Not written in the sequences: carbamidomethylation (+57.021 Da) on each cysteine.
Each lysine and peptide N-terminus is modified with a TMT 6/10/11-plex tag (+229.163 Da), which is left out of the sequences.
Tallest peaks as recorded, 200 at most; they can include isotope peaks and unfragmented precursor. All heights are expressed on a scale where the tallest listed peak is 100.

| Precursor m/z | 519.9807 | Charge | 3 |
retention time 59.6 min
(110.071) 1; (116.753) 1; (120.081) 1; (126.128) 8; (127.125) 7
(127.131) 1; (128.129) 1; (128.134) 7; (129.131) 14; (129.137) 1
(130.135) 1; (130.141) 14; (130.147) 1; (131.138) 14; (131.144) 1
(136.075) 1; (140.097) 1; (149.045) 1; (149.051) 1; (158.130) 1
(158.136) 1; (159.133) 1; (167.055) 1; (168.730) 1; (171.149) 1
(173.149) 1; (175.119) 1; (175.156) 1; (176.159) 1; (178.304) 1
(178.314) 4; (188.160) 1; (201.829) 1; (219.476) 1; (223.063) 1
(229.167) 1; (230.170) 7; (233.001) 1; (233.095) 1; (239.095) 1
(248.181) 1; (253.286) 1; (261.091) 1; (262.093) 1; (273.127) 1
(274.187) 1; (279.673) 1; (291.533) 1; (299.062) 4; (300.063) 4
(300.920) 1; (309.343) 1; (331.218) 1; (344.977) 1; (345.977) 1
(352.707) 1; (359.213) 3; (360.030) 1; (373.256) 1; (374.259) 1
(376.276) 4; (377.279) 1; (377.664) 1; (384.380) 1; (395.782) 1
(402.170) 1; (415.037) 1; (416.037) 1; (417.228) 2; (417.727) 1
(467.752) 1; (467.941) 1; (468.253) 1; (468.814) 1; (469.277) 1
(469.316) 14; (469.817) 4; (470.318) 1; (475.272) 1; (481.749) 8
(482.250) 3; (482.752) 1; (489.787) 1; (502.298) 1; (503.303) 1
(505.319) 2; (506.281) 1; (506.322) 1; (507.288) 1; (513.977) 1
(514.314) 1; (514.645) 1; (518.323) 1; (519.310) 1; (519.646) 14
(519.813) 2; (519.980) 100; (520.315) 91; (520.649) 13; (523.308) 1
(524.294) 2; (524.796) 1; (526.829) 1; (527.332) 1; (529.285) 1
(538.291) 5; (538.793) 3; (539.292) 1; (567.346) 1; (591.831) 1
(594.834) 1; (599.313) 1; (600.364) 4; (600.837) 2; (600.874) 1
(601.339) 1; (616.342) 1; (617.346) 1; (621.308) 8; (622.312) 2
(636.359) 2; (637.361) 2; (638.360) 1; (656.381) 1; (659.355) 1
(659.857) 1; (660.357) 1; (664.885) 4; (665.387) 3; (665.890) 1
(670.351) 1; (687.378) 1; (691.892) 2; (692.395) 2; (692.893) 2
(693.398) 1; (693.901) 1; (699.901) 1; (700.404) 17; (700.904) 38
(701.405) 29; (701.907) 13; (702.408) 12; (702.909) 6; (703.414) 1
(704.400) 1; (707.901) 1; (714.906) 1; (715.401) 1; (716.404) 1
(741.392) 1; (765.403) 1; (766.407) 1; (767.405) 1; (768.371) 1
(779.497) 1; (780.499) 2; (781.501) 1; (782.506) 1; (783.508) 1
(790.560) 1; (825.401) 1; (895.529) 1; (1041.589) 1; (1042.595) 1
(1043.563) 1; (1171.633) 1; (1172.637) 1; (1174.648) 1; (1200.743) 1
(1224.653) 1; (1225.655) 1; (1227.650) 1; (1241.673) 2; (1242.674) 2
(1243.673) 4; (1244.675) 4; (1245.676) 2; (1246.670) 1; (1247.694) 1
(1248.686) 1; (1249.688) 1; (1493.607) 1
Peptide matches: {"EFDFGKK": "firm, 99%"}
Mods: only the fixed ones
Precursor mass error: +2.0 ppm
Bond coverage: 6 of 6
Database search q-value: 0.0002
Observed mass: 1556.920 Da
Annotation:
- 376.276: y1
- 790.560: y3
- 395.782: y3++
- 469.316: y4++
- 526.829: y5++
- 600.364: y6++
- 359.213: b1
- 506.281: b2
- 621.308: b3
- 768.371: b4
- 825.401: b5
- 591.831: b6++
- 331.218: a1
- 513.977: precursor-H2O+++
- 519.980: precursor+++
- 120.081: F immonium
- 230.170: intact tag
- 126.128: tag reporter
- 127.125: tag reporter
- 127.131: tag reporter
- 128.129: tag reporter
- 128.134: tag reporter
- 129.131: tag reporter
- 129.137: tag reporter
- 130.135: tag reporter
- 130.141: tag reporter
- 130.147: tag reporter
- 131.138: tag reporter
- 131.144: tag reporter
- 377.279: y1 isotope
- 469.817: y4++ isotope
- 470.318: y4++ 2nd isotope
- 507.288: b2 isotope
- 514.314: precursor-H2O+++ isotope
- 514.645: precursor-H2O+++ 2nd isotope
- 520.315: precursor+++ isotope
- 520.649: precursor+++ 2nd isotope
- 527.332: y5++ isotope
- 622.312: b3 isotope

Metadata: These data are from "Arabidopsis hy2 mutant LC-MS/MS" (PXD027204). Derived from Arabidopsis thaliana. Recorded for this sample: strain: Col-4; material: seedlings; genotype: wild type; medium: half-strength Murashige and Skoog, 1% sucrose, agar; fraction: 5. The peptides result from digestion with trypsin. Fragmentation was carried out by HCD, with Orbitrap Fusion Lumos as the instrument.